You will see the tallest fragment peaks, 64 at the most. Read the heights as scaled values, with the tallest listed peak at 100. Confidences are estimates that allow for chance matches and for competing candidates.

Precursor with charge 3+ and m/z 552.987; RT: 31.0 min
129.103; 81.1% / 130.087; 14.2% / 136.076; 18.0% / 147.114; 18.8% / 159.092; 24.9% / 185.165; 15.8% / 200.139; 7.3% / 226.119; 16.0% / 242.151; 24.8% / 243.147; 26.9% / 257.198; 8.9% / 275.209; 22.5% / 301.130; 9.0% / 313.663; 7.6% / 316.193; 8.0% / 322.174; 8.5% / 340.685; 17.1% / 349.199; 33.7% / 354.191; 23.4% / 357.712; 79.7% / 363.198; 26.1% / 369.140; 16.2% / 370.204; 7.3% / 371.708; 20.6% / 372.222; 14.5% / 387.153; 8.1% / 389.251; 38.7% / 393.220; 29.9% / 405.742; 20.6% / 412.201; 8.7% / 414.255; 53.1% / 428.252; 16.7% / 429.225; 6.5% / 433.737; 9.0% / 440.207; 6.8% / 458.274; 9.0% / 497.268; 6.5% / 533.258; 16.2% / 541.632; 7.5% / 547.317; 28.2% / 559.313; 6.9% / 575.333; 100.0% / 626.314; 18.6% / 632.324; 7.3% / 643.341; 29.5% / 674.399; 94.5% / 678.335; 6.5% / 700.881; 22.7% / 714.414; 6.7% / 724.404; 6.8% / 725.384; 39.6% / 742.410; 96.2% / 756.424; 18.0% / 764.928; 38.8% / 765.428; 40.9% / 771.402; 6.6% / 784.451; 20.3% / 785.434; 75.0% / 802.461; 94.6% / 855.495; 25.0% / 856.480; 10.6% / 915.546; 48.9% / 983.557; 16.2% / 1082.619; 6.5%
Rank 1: KKEEQVIQVWNKK
Assignment confidence: very high, 99%
Modifications: none | Intensity explained: 75% | Backbone bonds with an ion: 10 of 12 | Protein's organism: Homo sapiens | Precursor neutral mass: 1655.939 Da | Residues the ladder does not order: E3-Q5
Peak identities:
147.114	y1
275.209	y2
389.251	y3
575.333	y4
674.399	y5
802.461	y6
915.546	y7
458.274	y7(2+)
700.881	y11(2+)
764.928	y12(2+)
257.198	b2
129.103	b2(2+)
643.341	b5
322.174	b5(2+)
742.410	b6
371.708	b6(2+)
855.495	b7
428.252	b7(2+)
983.557	b8
1082.619	b9
130.087	y1-NH3
372.222	y3-NH3
785.434	y6-NH3
393.220	y6-NH3(2+)
756.424	y12-NH3(2+)
497.268	b4-H2O
626.314	b5-NH3
313.663	b5-NH3(2+)
724.404	b6-H2O
725.384	b6-NH3
363.198	b6-NH3(2+)
714.414	a6
547.317	parent-NH3(3+)
242.151	int IQ
243.147	int NK
301.130	int WN
369.140	int EEQ-H2O
387.153	int EEQ
429.225	int WNK
159.092	imm(W)
765.428	y12(2+) isotope

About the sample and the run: Sample from Homo sapiens. Sample details: treatment: SP1 motif DNA; method: label-free; reduction/alkylation: TCEP and MMTS. The digesting enzyme was trypsin. Ion dissociation was performed by HCD.